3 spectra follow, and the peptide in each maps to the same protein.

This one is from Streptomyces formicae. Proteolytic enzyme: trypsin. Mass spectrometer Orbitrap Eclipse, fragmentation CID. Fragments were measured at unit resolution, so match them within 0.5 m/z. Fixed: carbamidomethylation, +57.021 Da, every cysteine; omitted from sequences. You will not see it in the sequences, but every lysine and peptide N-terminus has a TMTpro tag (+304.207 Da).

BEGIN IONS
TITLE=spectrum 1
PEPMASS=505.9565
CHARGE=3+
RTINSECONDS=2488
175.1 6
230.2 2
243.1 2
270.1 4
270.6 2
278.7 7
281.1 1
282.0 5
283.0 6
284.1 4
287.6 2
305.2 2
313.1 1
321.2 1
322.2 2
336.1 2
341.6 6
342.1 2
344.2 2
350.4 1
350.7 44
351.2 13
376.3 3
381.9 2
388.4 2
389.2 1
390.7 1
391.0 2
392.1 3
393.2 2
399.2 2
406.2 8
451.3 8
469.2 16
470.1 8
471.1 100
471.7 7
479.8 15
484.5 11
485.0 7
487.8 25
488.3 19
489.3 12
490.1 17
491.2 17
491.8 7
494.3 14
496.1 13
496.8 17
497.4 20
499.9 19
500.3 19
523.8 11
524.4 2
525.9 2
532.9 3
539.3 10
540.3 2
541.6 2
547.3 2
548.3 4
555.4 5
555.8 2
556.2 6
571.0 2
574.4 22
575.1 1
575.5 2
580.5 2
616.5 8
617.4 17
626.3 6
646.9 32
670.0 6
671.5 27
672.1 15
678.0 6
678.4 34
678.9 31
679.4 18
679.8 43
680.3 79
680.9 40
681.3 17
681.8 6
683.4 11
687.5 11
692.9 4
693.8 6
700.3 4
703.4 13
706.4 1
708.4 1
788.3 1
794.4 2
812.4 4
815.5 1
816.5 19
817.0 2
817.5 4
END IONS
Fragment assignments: 175.1 -> y1 | 322.2 -> y5 2+ | 700.3 -> y6 | 350.7 -> y6 2+ | 574.4 -> b3 | 687.5 -> b4 | 816.5 -> b5 | 671.5 -> b10 2+ | 539.3 -> y4-NH3 | 500.3 -> parent-H2O 3+ | 540.3 -> y4-NH3 isotope
Call: TPALEGSPQRR - confident

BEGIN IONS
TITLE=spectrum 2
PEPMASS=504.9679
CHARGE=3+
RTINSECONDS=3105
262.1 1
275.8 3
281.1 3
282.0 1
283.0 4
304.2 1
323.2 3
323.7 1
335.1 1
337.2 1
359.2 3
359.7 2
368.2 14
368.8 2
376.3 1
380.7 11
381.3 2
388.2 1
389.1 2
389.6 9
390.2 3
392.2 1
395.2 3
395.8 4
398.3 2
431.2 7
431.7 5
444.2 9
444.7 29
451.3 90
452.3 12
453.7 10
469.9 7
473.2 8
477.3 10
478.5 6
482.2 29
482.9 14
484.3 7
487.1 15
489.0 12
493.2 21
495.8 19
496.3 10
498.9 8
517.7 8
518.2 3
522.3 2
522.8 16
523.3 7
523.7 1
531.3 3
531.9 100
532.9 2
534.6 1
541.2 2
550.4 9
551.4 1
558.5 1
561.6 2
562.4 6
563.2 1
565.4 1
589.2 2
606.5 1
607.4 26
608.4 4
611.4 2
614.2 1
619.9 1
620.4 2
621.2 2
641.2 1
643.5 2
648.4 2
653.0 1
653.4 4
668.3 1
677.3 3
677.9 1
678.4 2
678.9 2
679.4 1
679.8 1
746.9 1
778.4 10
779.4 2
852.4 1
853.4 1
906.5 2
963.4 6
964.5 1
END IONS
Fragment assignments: 451.3 -> y1 | 550.4 -> y2 | 275.8 -> y2 2+ | 607.4 -> y3 | 368.2 -> y4 2+ | 562.4 -> b3 | 677.3 -> b4 | 778.4 -> b5 | 389.6 -> b5 2+ | 453.7 -> b6 2+ | 963.4 -> b7 | 482.2 -> b7 2+ | 531.9 -> b8 2+ | 431.2 -> b2-H2O | 380.7 -> b5-H2O 2+ | 444.7 -> b6-H2O 2+ | 522.8 -> b8-H2O 2+ | 452.3 -> y1 isotope | 551.4 -> y2 isotope | 563.2 -> b3 isotope | 608.4 -> y3 isotope | 779.4 -> b5 isotope | 964.5 -> b7 isotope
Call: GSLDTQGVK - confident

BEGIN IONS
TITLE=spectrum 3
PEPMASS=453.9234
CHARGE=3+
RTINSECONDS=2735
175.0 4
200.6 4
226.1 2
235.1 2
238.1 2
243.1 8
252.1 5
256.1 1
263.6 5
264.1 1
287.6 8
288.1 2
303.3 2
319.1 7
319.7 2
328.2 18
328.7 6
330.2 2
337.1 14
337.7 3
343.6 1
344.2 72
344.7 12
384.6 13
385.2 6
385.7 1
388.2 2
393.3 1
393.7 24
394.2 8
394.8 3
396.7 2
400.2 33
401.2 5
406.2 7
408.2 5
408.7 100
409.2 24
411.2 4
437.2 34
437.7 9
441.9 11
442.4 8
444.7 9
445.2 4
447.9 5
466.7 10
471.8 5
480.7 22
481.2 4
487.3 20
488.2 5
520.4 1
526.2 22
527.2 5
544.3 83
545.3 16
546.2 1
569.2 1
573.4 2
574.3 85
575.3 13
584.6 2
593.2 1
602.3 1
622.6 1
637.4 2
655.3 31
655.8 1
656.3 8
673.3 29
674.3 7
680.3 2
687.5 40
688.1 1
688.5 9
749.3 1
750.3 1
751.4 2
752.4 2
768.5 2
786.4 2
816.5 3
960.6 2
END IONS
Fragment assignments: 175.0 -> y1 | 400.2 -> y3 | 200.6 -> y3 2+ | 487.3 -> y4 | 544.3 -> y5 | 673.3 -> y6 | 337.1 -> y6 2+ | 786.4 -> y7 | 393.7 -> y7 2+ | 406.2 -> b1 | 574.3 -> b3 | 287.6 -> b3 2+ | 687.5 -> b4 | 344.2 -> b4 2+ | 816.5 -> b5 | 408.7 -> b5 2+ | 437.2 -> b6 2+ | 960.6 -> b7 | 480.7 -> b7 2+ | 526.2 -> y5-H2O | 328.2 -> y6-H2O 2+ | 471.8 -> b7-H2O 2+ | 401.2 -> y3 isotope | 488.2 -> y4 isotope | 545.3 -> y5 isotope | 575.3 -> b3 isotope | 674.3 -> y6 isotope
Call: TPALEGSPQR - confident

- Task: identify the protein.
  Small ribosomal subunit protein uS12 (rpsL, A0A291QE12).

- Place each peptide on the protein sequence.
  TPALEGSPQR (21-30), TPALEGSPQRR (21-31), GSLDTQGVK (100-108).

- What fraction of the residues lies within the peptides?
  Residue count: 20 covered of 123 total (16%).